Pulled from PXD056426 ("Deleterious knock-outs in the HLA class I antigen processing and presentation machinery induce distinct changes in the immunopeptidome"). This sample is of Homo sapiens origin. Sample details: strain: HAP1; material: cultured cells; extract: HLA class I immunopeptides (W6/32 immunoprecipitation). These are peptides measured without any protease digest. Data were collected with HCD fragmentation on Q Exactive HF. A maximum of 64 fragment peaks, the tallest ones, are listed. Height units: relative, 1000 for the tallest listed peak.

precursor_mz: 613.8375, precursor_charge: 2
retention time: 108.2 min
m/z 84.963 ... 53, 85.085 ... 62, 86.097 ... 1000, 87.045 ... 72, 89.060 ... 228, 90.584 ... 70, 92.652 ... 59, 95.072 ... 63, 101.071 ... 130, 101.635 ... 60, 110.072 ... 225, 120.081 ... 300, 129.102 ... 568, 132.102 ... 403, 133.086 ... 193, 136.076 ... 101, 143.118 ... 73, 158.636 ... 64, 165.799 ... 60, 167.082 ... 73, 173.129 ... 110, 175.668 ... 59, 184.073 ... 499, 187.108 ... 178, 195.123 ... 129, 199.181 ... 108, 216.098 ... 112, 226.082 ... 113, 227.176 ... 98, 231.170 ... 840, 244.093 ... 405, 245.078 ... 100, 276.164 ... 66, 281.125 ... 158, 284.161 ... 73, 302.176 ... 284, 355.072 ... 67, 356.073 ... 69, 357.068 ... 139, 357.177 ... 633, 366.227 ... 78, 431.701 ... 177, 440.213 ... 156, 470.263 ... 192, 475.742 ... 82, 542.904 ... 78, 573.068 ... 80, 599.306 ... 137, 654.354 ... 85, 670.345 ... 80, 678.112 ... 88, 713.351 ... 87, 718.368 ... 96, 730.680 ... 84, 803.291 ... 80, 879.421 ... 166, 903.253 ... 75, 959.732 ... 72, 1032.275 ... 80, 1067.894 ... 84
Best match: NELLENPSVVL
Probability correct: 99%
Also possible: none found
Mods: none
Formula: C54H91N13O19
Matched intensity: 45%
Protein: Rho guanine nucleotide exchange factor 26 (ARHGEF26, Q96DR7)
Observed mass: 1225.660 Da
Stretches of unproven order: N1-E2, P7-V9
Fragment matches: L/I immonium (86.097); y1 (132.102); int(SV) (187.108); int(LL-CO) (199.181); a2 (216.098); b2-H2O (226.082); int(LL) (227.176); y2 (231.170); b2 (244.093); int(PSV) (284.161); b3 (357.177); b4 (470.263); b5 (599.306); b6 (713.351); b8-H2O (879.421)